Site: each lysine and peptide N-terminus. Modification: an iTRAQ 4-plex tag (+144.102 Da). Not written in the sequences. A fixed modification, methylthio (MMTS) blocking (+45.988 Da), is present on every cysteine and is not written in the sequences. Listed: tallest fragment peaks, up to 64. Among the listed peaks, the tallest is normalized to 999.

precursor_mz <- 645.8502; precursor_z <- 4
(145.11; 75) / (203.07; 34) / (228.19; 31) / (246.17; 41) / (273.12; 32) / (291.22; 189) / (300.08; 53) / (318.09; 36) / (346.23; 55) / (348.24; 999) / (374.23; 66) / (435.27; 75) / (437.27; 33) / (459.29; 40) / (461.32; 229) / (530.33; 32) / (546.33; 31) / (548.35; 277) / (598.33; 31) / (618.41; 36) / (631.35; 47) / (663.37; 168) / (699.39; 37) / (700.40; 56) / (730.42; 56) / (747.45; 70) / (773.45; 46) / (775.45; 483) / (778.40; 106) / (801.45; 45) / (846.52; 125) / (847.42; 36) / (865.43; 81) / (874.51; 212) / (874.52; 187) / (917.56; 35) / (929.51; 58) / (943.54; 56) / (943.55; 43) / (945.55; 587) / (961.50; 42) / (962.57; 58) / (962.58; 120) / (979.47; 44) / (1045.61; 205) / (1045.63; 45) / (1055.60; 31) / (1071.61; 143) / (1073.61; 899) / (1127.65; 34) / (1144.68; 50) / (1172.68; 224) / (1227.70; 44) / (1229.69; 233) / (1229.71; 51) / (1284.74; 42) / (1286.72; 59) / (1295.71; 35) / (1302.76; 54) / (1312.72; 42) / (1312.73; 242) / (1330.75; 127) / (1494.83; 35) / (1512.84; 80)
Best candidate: TQKEVAQVGTISANSDDSIGK (99%)
PTMs: only the fixed ones | Elemental formula: C100[13C]9H186N29[15N]3O39 | Monoisotopic mass: 2579.3768 Da | Share of listed intensity explained: 71% | Bond coverage: 15 of 20 | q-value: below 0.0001 | From protein: Chaperonin GroEL (groEL, B5EN19) | Location: 140-160 | Protein's organism: Acidithiobacillus ferrooxidans | Neutral mass: 2579.372 Da | Stretches of unproven order: T1-E4, I11-A13
Explained peaks:
m/z 348.24: y2
m/z 1073.61: b7
m/z 945.55: b6
m/z 775.45: b4
m/z 548.35: y4
m/z 1312.73: b10-H2O
m/z 461.32: y3
m/z 1172.68: b8
m/z 291.22: y1
m/z 874.52: b5
m/z 663.37: y5
m/z 1330.75: b10
m/z 846.52: a5
m/z 778.40: y6
m/z 865.43: y7
m/z 1512.84: b12-H2O
m/z 747.45: a4
m/z 1302.76: a10
m/z 300.08: internal SDD-H2O
m/z 1229.71: b9
m/z 1144.68: a8
m/z 801.45: b13(2+)
m/z 979.47: y8
m/z 318.09: internal SDD
m/z 618.41: a3
m/z 847.42: y7-H2O
m/z 917.56: a6
m/z 530.33: y4-H2O
m/z 1055.60: b7-H2O

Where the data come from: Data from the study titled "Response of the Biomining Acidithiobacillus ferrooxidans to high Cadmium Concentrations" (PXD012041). The sample analysed here came from Acidithiobacillus ferrooxidans ATCC 53993. Sample details: strain: ATCC 53993; material: cells; itraq mix: control (114), adapted to 100 mM CdSO4 (115), 60 min shock in 75 mM CdSO4 (116). Digest: trypsin. Data were collected on TripleTOF 5600.